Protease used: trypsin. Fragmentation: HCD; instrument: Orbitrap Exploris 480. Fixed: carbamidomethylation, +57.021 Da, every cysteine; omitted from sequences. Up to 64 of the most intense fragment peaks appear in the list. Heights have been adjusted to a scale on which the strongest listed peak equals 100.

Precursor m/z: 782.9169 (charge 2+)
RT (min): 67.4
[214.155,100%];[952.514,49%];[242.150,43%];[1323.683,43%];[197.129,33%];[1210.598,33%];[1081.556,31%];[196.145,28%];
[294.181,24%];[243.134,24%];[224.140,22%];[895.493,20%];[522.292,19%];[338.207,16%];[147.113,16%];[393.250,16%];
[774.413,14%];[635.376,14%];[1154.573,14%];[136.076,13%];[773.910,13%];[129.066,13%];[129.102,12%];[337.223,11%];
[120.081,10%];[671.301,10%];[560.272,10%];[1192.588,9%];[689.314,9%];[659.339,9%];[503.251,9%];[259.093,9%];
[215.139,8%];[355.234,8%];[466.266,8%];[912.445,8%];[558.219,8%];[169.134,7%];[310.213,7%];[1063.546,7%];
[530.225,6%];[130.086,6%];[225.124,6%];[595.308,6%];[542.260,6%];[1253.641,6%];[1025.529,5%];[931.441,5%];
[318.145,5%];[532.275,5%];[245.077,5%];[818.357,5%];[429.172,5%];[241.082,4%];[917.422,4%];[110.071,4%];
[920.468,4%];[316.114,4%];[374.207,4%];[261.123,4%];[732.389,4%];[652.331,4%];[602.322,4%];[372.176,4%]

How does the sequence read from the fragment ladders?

Taking the precursor at m/z 782.9169 with its charge of 2+, we get a neutral mass of 1563.819 Da.

The y-ion series, read from the C-terminus, with a start of 19.018 (water plus a proton):
y1 147.113: +128.095 = K
y2 294.181: +147.068 = F
y3 393.250: +99.069 = V
y4 522.292: +129.042 = E
y5 635.376: +113.084 = L/I
y7 895.493: +260.117 = a mass that would fit L/I + M(+15.99), or P + Y
y8 952.514: +57.021 = G
y9 1081.556: +129.042 = E
y10 1210.598: +129.042 = E
y11 1323.683: +113.085 = L/I
The last y ion falls 241.14 short of MH+, which corresponds to a mass that would fit L/I + Q

The b-ion series, read from the N-terminus, with a start of 1.007 (one proton):
b2 242.150: +241.143 = a mass that would fit L/I + Q
b3 355.234: +113.084 = L/I

Combined: [241.143]LEEG[260.117]LEVFK. These steps give only the mass of each gap. L is written for L/I.

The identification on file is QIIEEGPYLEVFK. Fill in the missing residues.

Gap 241.143 -> QI (241.143)
Gap 260.117 -> PY (260.116)
The whole peptide comes to 1563.818 Da, against 1563.819 measured.

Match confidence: 0.99
Annotation: imm. F (120.081) | y1-H2O (129.102) | y1-NH3 (130.086) | imm. Y (136.076) | y1 (147.113) | a2 (214.155) | int(IE-CO) (215.139) | b2-H2O (224.140) | b2-NH3 (225.124) | int(EE-H2O) (241.082) | b2 (242.150) | int(IE) (243.134) | int(EE) (259.093) | int(PY) (261.123) | y2 (294.181) | int(EEG) (316.114) | int(GPY) (318.145) | b3-H2O (337.223) | b3-NH3 (338.207) | b3 (355.234) | int(IEE) (372.176) | int(PYL) (374.207) | y3 (393.250) | b4-H2O (466.266) | int(PYLE) (503.251) | y4 (522.292) | y9-H2O++ (532.275) | b5-H2O (595.308) | int(PYLEV) (602.322) | y5 (635.376) | b6-H2O (652.331) | precursor-H2O++ (773.910) | precursor-H2O++ 13C (774.413) | y7 (895.493) | b8-H2O (912.445) | y8 (952.514) | b9-H2O (1025.529) | y9-H2O (1063.546) | y9 (1081.556) | b10-H2O (1154.573) | y10-H2O (1192.588) | y10 (1210.598) | b11-H2O (1253.641) | y11 (1323.683)